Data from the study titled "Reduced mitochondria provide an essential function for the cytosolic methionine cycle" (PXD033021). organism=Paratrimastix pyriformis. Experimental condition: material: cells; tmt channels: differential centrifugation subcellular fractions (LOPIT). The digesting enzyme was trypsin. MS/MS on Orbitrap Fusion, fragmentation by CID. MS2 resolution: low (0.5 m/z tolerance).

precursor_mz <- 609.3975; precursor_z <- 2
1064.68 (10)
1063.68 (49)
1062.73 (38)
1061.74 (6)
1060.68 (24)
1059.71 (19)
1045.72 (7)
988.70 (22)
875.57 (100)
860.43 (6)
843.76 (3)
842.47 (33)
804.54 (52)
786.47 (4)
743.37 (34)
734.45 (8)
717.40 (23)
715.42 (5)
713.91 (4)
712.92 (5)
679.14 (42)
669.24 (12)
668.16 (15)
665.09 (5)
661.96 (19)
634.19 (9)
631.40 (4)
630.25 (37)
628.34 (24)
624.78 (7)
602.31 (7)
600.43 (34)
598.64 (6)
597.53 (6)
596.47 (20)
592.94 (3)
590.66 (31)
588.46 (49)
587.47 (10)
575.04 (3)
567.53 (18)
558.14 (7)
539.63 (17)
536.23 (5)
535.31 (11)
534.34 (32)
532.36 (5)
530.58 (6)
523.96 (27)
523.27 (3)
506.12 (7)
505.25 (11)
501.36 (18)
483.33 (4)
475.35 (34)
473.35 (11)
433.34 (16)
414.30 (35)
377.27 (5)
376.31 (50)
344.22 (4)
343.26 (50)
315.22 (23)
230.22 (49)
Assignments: 315.22 = a1; 343.26 = b1; 376.31 = y1; 377.27 = y1 isotope; 414.30 = b2; 473.35 = a3; 475.35 = y2; 483.33 = b3-H2O; 501.36 = b3; 588.46 = y3; 600.43 = precursor-H2O++; 602.31 = a4; 630.25 = b4; 631.40 = b4 isotope; 715.42 = a5; 717.40 = y4; 743.37 = b5; 786.47 = y5-H2O; 804.54 = y5; 842.47 = b6; 875.57 = y6
Rank 1: [TMT6plex]-IASEIVK[TMT6plex]
How sure: 0.99
Not ruled out: none close
Modifications: a TMT 6/10/11-plex tag on the N-terminus and a TMT 6/10/11-plex tag on K7
Chemical formula: C50[13C]8H102N10[15N]2O15
Bond coverage: 6 of 6
Protein match: Small ribosomal subunit protein eS1 (PAPYR_7899, A0ABQ9YMN6)
Species: Paratrimastix pyriformis
Order taken from the database: none